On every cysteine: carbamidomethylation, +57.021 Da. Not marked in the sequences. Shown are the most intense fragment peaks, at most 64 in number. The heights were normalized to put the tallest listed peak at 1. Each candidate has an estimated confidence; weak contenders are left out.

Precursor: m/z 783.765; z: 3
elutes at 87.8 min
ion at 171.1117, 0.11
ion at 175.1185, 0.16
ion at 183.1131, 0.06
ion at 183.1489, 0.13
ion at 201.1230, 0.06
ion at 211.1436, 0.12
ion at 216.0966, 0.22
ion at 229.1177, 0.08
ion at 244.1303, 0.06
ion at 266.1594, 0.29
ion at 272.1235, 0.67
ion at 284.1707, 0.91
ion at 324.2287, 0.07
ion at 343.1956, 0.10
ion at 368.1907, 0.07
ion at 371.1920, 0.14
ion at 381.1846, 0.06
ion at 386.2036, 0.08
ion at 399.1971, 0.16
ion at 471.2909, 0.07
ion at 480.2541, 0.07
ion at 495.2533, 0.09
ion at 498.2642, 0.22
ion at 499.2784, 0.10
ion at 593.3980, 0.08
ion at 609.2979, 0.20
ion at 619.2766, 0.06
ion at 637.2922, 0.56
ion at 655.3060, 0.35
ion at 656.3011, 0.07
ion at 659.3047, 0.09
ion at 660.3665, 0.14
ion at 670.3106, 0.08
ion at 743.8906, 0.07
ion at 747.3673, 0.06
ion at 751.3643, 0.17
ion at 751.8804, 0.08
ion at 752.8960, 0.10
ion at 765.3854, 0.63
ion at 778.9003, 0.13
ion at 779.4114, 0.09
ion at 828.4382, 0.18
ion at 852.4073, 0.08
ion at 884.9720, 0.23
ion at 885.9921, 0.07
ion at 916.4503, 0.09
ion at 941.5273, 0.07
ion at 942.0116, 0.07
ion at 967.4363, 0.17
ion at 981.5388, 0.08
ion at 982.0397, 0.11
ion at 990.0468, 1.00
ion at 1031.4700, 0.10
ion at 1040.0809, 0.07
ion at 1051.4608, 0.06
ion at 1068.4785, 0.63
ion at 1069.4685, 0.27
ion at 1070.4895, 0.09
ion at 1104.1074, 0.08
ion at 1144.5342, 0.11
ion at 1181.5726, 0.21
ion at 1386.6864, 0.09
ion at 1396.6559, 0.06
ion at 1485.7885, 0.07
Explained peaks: 175.1185 y1 +R, 659.3047 y6, 916.4503 y8 +KE, 1031.4700 y9 +D, 1386.6864 y12 +NKI, 1485.7885 y13 +V, 778.9003 y14++ +A, 828.4382 y15++ +V, 884.9720 y16++ +I, 941.5273 y17++ +I, 990.0468 y18++ +P, 1104.1074 y20++ +EV, 272.1235 b3 +AAE, 371.1920 b4 +V, 982.0397 b19++, 981.5388 y18-NH3++, 244.1303 a3, 343.1956 a4, 324.2287 internal-PII, 593.3980 internal-PIIVAV
Suggested sequence: AAEVPIIVAVNKIDKESANPDR
Est. probability: 99%
Modified residues: none
Chemical formula: C102H173N29O34
Theoretical neutral mass: 2348.2700 Da
Explained intensity: 33%
Bond coverage: 14 of 21

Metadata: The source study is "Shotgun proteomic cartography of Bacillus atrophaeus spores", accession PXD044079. Organism(s): Bacillus atrophaeus ATCC 9372. Sample details: strain: ATCC 9372; material: spores; extract: SDS-PAGE single band, trypsin digest. Proteins were subjected to digestion with trypsin. Acquired on Q Exactive HF.